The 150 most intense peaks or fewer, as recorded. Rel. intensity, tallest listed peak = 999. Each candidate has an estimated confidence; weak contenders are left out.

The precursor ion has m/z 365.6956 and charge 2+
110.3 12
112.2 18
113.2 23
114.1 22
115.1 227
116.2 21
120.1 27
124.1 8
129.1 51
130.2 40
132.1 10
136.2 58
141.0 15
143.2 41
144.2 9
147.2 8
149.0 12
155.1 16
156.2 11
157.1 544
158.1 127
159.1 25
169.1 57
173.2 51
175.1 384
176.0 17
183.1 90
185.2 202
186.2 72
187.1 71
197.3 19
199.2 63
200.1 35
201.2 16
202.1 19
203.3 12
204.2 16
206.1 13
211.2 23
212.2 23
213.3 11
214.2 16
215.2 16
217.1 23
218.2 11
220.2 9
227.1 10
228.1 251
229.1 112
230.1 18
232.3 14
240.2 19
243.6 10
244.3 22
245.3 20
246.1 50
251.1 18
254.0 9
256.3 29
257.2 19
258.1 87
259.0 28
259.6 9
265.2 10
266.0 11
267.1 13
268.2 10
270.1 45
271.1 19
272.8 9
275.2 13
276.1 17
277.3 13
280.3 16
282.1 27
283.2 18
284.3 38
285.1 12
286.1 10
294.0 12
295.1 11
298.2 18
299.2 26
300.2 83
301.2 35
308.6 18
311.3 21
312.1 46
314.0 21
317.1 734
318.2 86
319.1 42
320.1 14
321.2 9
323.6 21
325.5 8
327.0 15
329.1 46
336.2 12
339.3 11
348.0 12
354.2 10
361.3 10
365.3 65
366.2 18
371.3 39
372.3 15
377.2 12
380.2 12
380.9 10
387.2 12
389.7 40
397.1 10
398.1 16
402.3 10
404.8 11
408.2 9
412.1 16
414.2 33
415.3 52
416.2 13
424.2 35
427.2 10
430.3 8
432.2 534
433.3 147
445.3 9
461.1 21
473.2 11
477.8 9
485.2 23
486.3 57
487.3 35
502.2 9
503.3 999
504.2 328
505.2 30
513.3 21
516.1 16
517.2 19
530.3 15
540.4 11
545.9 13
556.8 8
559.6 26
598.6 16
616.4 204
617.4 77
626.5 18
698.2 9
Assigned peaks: 157.1 [y1-H2O] | 175.1 [y1] | 211.2 [b2-NH3] | 228.1 [b2] | 246.1 [y2] | 282.1 [b3-NH3] | 300.2 [y3-NH3] | 317.1 [y3] | 432.2 [y4] | 433.3 [y4 13C] | 503.3 [y5] | 504.2 [y5 13C]
Peptide call: QVADAAR 0.98
Mods: none
Elemental formula: C29H51N11O11
Calculated mass: 729.3770 Da
Backbone bonds with an ion: 5 of 6
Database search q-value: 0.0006
Protein's organism: Methylorubrum extorquens
Precursor neutral mass: 729.377 Da

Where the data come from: Species sampled: Methylorubrum extorquens PA1. Recorded for this sample: strain: PA1; material: bacterial cells. Enzyme used for proteolysis: trypsin. Mass spectrometer: Orbitrap Fusion. Fragmentation method: HCD. Fragment masses are of low resolution, good to about 0.5 m/z.